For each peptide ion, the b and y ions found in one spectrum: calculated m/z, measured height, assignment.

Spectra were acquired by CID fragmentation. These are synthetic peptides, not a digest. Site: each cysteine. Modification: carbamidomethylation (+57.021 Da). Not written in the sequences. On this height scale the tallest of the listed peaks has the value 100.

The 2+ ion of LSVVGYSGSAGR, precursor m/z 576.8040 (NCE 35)
201.123	2	b2
232.140	2	y2
300.192	10	b3
303.178	4	y3
390.210	6	y4
399.260	20	b4
427.212	3	y9^2+
447.231	26	y5
456.282	6	b5
476.746	22	y10^2+
520.262	3	y11^2+
534.263	35	y6
619.345	7	b6
697.326	29	y7
706.377	6	b7
754.348	100	y8
763.398	2	b8
850.430	2	b9
853.416	41	y9
921.468	2	b10
952.485	6	y10
1039.517	1	y11

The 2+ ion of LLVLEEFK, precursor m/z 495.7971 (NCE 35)
227.175	37	b2
294.181	3	y2
326.244	12	b3
382.713	4	y6^2+
423.224	3	y3
439.328	21	b4
552.266	11	y4
568.370	2	b5
665.350	32	y5
697.413	2	b6
764.419	100	y6
844.482	2	b7
877.503	3	y7

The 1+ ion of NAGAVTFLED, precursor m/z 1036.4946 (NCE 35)
376.171	2	y3
413.214	8	b5
514.262	14	b6
523.240	2	y4
624.288	31	y5
661.330	27	b7
723.356	14	y6
774.414	54	b8
794.393	4	y7
851.415	15	y8
903.457	100	b9
922.452	8	y9

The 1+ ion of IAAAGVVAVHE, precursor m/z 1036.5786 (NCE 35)
327.203	2	b4
384.188	6	y3
455.225	17	y4
483.293	12	b6
554.293	35	y5
582.361	26	b7
653.362	62	y6
710.383	11	y7
752.466	43	b9
781.420	12	y8
852.457	15	y9
889.525	100	b10
923.495	2	y10

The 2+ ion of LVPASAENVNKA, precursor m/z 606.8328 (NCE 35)
218.150	6	y2
310.213	35	b3
332.193	15	y3
381.250	30	b4
431.261	5	y4
468.282	14	b5
539.319	11	b6
545.304	31	y5
550.291	2	y11^2+
562.309	44	b11^2+
668.361	19	b7
674.347	25	y6
745.384	31	y7
782.404	13	b8
832.416	79	y8
881.473	45	b9
903.453	100	y9
995.516	32	b10

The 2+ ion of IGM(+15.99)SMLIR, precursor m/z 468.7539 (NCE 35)
171.113	9	b2
175.119	19	y1
288.203	25	y2
318.148	20	b3
383.701	100	y6^2+
401.287	43	y3
405.180	8	b4
412.212	14	y7^2+
532.328	27	y4
536.221	11	b5
619.360	100	y5
649.305	12	b6
762.389	17	b7
766.395	37	y6
823.416	69	y7

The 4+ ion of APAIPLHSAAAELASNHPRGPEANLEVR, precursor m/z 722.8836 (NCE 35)
240.134	2	b3
274.187	4	y2
353.218	6	b4
549.617	1	y15^3+
565.304	4	b12^2+
587.311	3	y16^3+
619.336	8	y11^2+
621.846	2	b13^2+
630.357	2	y5
654.005	1	y18^3+
657.364	1	b14^2+
677.684	1	y19^3+
687.865	4	y12^2+
700.414	3	b7
701.394	6	y6
730.047	1	b22^3+
744.887	4	y13^2+
776.060	8	y22^3+
788.403	10	y14^2+
813.754	3	y23^3+
823.922	13	y15^2+
826.431	3	b17^2+
846.105	100	y24^3+
872.449	5	b26^3+
880.464	7	y16^2+
883.800	16	y25^3+
907.479	12	y26^3+
929.520	1	b10
944.985	2	y17^2+
980.503	3	y18^2+
981.519	2	b20^2+
1016.022	3	y19^2+
1051.541	2	y20^2+
1095.057	4	y21^2+
1129.600	1	b12

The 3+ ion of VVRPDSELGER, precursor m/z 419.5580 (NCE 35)
175.119	3	y1
199.144	11	b2
237.637	19	y4^2+
284.166	3	b5^2+
304.162	5	y2
327.682	5	b6^2+
345.674	2	y6^2+
355.245	5	b3
361.183	100	y3
392.203	34	b7^2+
448.745	47	b8^2+
452.298	5	b4
474.267	42	y4
477.256	5	b9^2+
529.765	67	y9^2+
541.777	1	b10^2+
567.325	6	b5
579.299	19	y10^2+
603.310	2	y5
654.357	5	b6
690.342	1	y6
783.400	29	b7

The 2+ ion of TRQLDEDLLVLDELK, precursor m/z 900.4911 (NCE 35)
258.156	2	b2
260.197	6	y2
386.215	3	b3
389.239	15	y3
429.701	2	b7^2+
471.797	10	y8^2+
486.243	9	b8^2+
499.299	6	b4
504.266	20	y4
529.311	2	y9^2+
542.785	17	b9^2+
592.320	21	b10^2+
593.832	5	y10^2+
614.326	100	b5
617.350	45	y5
648.862	5	b11^2+
651.345	3	y11^2+
706.375	8	b12^2+
707.887	2	y12^2+
716.419	27	y6
743.368	18	b6
770.896	9	b13^2+
771.917	4	y13^2+
827.438	5	b14^2+
829.503	17	y7
849.967	2	y14^2+
858.395	86	b7
942.587	55	y8
971.479	34	b8
1057.614	18	y9
1084.563	67	b9
1183.632	93	b10
1186.656	80	y10
1296.716	40	b11
1301.683	8	y11
1411.743	60	b12
1414.768	6	y12
1540.785	47	b13
1542.826	15	y13
1653.869	25	b14

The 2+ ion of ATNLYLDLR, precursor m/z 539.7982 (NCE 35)
173.092	4	b2
175.119	2	y1
287.135	12	b3
288.203	20	y2
400.219	43	b4
403.230	26	y3
453.756	25	y7^2+
504.280	7	y8^2+
516.314	48	y4
563.282	21	b5
676.366	13	b6
679.377	100	y5
791.393	13	b7
792.461	20	y6
904.477	3	b8
906.504	27	y7